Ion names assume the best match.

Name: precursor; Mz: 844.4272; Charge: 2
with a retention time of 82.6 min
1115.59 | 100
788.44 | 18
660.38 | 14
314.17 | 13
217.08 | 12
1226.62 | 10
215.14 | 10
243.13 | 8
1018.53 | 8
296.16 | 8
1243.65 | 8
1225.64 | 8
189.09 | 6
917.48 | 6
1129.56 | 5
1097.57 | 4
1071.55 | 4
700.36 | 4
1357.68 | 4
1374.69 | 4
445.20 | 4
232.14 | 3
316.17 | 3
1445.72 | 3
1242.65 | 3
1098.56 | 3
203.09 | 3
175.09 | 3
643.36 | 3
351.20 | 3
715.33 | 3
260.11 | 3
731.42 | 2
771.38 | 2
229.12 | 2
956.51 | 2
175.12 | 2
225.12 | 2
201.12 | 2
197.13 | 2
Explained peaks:
ion	m/z
y11	1115.59
y8	788.44
y6	660.38
b3	314.17
y12-NH3	1226.62
a2	215.14
b2	243.13
y10	1018.53
b3-H2O	296.16
y12	1243.65
y12-H2O	1225.64
y9	917.48
y11-H2O	1097.57
y13	1374.69
y2	232.14
internal APF	316.17
y14	1445.72
y11-NH3	1098.56
internal AM	203.09
internal AM-CO	175.09
y6-NH3	643.36
internal MQ	260.11
y7	731.42
y1	175.12
b2-H2O	225.12
Putative IDs:
* EIAMQPTEGAPFAIGR: 99%
Formula: C74H118N20O23S
Monoisotopic mass: 1686.8399 Da
Mass error: -0.1 ppm
Intensity explained: 81%
Observed mass: 1686.840 Da

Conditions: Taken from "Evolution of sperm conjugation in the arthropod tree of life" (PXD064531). Recorded for this sample: organism: Cuerna striata; material: spermatostyles (pooled from several males); extract: SDS-PAGE gel slice, in-gel tryptic digest; fraction: gel slice 3. The protein sample was treated with trypsin for digestion. Tandem mass spectra were obtained on Orbitrap Fusion Lumos.